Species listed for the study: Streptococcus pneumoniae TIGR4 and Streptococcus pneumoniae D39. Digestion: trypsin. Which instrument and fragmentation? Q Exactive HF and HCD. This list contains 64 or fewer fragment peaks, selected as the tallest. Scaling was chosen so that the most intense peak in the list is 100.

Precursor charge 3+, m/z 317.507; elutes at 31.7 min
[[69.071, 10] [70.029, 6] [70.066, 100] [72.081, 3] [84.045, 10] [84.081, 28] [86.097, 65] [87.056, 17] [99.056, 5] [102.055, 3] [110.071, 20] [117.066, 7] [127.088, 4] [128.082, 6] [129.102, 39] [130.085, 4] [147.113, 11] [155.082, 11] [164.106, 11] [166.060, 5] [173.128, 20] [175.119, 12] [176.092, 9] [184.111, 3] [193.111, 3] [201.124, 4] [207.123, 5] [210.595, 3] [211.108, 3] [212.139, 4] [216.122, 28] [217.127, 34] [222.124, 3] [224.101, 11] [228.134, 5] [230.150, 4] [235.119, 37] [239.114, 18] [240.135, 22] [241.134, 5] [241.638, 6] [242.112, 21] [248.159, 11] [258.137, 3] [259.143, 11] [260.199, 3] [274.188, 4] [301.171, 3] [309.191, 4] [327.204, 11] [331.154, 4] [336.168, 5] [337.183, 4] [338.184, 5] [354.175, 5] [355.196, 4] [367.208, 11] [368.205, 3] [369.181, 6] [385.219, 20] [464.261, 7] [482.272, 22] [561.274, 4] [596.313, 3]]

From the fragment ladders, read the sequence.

At charge 3+, a precursor m/z of 317.507 gives a neutral mass of 949.499 Da.

Stepping through the y ions from the C-terminus, beginning from water plus a proton (19.018):
y1 147.113: +128.095 = K
y2 248.159: +101.046 = T
y3 385.219: +137.060 = H
y4 482.272: +97.053 = P
y5 596.313: +114.041 = N
How far from the last y ion to MH+? 354.19 = unidentified residues

Reading the b ions from the N-terminus, with a proton (1.007) as the start:
b2 155.082: +154.075 = perhaps G + P (order unknown)
b3 242.112: +87.030 = S
b4 355.196: +113.084 = L/I

These singly charged ions give only part of the sequence: [gap 154.075]SLNPHTK. Mass does not tell L from I, so L stands for either.

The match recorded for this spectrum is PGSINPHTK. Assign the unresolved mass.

154.075 Da is PG, whose residues add up to 154.074.
Its calculated mass is 949.498 Da, and the precursor gives 949.499.

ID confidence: 99%
Matched peaks: y1 147.113 | y2 248.159 | y3 385.219 | y3++ 193.111 | y4 482.272 | y4++ 241.638 | y5 596.313 | b2 155.082 | b3 242.112 | b4 355.196 | y1-H2O 129.102 | y1-NH3 130.085 | y2-H2O 230.150 | y3-H2O 367.208 | y3-H2O++ 184.111 | y4-H2O 464.261 | b3-H2O 224.101 | b4-H2O 337.183 | a2 127.088 | a4 327.204 | internal-SI-CO 173.128 | internal-SI 201.124 | internal-PH-CO 207.123 | internal-IN 228.134 | internal-PH 235.119 | internal-HT 239.114 | P immonium 70.066 | K-NH3 immonium 84.081 | L/I immonium 86.097 | N immonium 87.056 | H immonium 110.071